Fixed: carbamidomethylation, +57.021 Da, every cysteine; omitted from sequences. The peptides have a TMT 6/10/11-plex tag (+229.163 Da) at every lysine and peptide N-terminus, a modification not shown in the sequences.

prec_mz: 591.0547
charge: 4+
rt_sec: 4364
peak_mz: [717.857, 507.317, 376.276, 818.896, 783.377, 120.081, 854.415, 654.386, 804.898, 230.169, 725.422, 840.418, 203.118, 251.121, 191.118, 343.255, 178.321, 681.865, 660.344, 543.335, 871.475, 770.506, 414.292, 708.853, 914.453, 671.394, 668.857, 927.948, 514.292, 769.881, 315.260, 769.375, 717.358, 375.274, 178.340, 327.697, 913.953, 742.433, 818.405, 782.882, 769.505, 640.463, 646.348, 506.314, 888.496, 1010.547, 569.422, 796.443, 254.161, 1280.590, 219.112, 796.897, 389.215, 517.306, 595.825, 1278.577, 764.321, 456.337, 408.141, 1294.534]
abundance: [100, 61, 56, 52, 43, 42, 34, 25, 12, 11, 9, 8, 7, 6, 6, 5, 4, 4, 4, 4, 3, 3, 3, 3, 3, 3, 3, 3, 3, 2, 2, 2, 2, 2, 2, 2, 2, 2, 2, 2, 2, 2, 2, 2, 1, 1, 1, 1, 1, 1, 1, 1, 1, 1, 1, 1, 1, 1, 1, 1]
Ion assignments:
376.276: y1
507.317: y2
254.161: y2++
654.386: y3
327.697: y3++
725.422: y4
343.255: b1
414.292: b2
543.335: b3
671.394: b4
742.433: b5
871.475: b6
514.292: b7++
595.825: b8++
660.344: b9++
717.857: b10++
783.377: b11++
818.896: b12++
854.415: b13++
927.948: b14++
1010.547: b7-NH3
708.853: b10-H2O++
315.260: a1
191.118: int. AF-CO
219.112: int. AF
408.141: int. YED
120.081: Imm-F
230.169: cleaved tag
Putative IDs:
#1 LAEQAERYEDMAAFMK (0.99)
Modifications: only the fixed ones; Chemical formula: C98[13C]8H167N23[15N]2O31S2; Theoretical neutral mass: 2360.1910 Da; Precursor error: -0.6 ppm; Cleavages seen: 15 of 15; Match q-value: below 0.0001; Source protein: 14-3-3 protein sigma (SFN, P31947); Position in protein: 12-27; Taxon: Homo sapiens; Neutral mass: 2360.190 Da

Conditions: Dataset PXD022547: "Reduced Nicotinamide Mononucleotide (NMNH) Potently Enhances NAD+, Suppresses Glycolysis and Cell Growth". The sample under study is from Homo sapiens. Sample conditions: material: cultured cells. The digest was prepared with trypsin. Mass spectrometer Orbitrap Fusion Lumos, fragmentation HCD.